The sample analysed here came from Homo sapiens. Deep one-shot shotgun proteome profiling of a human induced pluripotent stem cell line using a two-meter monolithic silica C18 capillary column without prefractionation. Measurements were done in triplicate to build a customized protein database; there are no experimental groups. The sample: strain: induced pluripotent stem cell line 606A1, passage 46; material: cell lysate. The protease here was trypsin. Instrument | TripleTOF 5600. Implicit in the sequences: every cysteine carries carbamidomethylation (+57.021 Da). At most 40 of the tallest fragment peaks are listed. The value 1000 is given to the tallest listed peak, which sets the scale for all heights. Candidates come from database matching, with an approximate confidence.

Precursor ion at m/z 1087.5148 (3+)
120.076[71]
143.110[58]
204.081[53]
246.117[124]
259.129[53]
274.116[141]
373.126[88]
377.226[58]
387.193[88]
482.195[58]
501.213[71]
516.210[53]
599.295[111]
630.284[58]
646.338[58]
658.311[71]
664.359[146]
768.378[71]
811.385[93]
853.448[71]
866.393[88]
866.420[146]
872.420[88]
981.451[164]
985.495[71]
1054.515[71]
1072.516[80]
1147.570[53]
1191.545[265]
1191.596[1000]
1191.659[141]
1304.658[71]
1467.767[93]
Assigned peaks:
- y6, 664.359
- y8, 866.420
- y9, 981.451
- y11, 1191.596
- y12, 1304.658
- b5, 630.284
- b7, 872.420
- b8, 985.495
- b9, 1072.516
- b9-H2O, 1054.515
Top hit: CLIDQELLSMANFEEYIPLDSDTVSTTR 90%
Chemical formula: C140H222N34O51S2
Theoretical neutral mass: 3259.5265 Da
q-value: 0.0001
Organism: Homo sapiens